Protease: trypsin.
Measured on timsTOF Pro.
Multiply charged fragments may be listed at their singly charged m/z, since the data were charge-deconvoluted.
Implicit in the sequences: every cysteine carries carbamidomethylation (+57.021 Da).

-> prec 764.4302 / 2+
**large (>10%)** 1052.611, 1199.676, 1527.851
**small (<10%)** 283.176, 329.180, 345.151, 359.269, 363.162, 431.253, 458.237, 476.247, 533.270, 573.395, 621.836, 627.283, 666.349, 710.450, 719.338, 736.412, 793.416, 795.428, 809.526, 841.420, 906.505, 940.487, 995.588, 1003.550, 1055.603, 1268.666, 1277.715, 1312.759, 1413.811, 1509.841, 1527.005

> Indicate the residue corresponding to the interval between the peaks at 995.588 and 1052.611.
The gap comes to 57.023. The residue that fits is glycine (G), residue mass 57.021.

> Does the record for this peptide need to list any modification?
Yes, it bears hydroxyisobutyrylation on K11.

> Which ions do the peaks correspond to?
y(3) +VIK = 359.269, y(4) +K(hib) = 573.395, y(5) +H = 710.450, y(6) +V = 809.526, y(8) +GE = 995.588, y(9) +G = 1052.611, y(10) +F = 1199.676, y(11) +L = 1312.759, y(12) +T = 1413.811, b(4) = 329.180, b(5) +F = 476.247, b(6) +G = 533.270, b(8) +GE = 719.338, b(12) = 1268.666, b(5)-H2O = 458.237, parent = 1527.851

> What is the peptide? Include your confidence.
1. GGTLFGGEVHK(hib)VIK (0.90)